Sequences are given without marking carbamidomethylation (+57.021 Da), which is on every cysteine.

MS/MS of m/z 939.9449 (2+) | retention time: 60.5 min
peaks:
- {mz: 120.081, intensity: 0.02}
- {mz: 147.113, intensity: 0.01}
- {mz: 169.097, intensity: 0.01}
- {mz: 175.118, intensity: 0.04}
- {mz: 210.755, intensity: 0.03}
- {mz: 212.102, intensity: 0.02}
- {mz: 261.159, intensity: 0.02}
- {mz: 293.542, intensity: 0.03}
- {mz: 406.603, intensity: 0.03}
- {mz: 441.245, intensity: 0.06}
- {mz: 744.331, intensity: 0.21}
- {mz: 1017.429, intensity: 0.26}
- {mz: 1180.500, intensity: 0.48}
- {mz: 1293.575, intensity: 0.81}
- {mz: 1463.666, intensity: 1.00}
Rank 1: GATSVAVLYASDYGFSDR [90%]
Modifications: none; Formula: C83H123N21O29; Calculated mass: 1877.8796 Da; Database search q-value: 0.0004; Measured neutral mass: 1877.875 Da; Residues the ladder does not order: G1-V5, A6-V7, A10-D12, Y13-D17
Fragment matches:
175.118 y1
744.331 y6
1017.429 y9
1180.500 y10
1293.575 y11
1463.666 y13
212.102 b3-H2O
120.081 F immonium

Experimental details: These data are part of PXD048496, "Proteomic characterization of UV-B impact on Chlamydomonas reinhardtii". Species: Chlamydomonas reinhardtii. Sample conditions: material: cells, membrane-enriched pellet; treatment: control (UV-B blocked); time: 16 h; medium: High Salt Medium. Digestion: trypsin. These spectra were measured on Q Exactive HF.